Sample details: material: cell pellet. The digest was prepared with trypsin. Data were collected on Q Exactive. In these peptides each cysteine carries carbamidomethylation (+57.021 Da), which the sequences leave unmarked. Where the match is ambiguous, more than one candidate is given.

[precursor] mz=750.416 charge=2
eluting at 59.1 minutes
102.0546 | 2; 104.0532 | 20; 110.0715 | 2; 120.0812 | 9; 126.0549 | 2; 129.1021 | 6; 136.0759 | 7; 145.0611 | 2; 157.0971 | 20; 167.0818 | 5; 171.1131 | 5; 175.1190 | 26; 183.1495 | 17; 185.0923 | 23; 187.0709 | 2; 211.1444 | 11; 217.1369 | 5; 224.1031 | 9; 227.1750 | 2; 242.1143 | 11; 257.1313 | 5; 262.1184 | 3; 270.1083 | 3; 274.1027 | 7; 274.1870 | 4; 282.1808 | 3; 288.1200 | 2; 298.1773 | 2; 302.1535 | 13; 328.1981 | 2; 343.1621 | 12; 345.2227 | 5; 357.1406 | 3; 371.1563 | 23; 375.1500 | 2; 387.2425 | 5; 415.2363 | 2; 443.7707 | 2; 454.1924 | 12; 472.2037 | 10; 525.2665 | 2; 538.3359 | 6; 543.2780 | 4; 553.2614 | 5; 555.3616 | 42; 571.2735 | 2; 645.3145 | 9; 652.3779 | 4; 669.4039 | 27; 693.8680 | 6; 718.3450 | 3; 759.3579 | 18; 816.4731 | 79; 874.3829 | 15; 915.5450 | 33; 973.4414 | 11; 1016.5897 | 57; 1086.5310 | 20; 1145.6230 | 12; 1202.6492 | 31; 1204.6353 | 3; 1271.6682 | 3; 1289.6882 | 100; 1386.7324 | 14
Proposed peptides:
1. IPSGETVFNPLAVR	99%
Modified residues: none
Formula: C68H110N18O20
Calculated monoisotopic mass: 1498.8144 Da
Intensity explained: 77%
Bond coverage: 12 of 13
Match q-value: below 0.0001
Peaks accounted for: 102.05 imm E; 120.08 imm F; 145.06 internal SG; 157.10 internal PS-CO; 167.08 internal PS-H2O; 171.11 internal AV; 175.12 y1; 183.15 a2; 185.09 internal PS; 187.07 internal GE; 211.14 b2; 224.10 internal PSG-H2O; 242.11 internal PSG; 262.12 internal FN; 270.11 internal GET-H2O; 274.10 internal SGE; 274.19 y2; 282.18 internal PLA; 288.12 internal GET; 298.18 b3; 328.20 y3-NH3; 345.22 y3; 371.16 internal PSGE; 375.15 internal SGET; 472.20 internal PSGET; 538.34 y5-NH3; 555.36 y5; 571.27 internal PSGETV; 652.38 y6-NH3; 669.40 y6; 693.87 y13++; 816.47 y7; 915.55 y8; 1016.59 y9; 1145.62 y10; 1202.65 y11; 1271.67 y12-H2O; 1289.69 y12; 1386.73 y13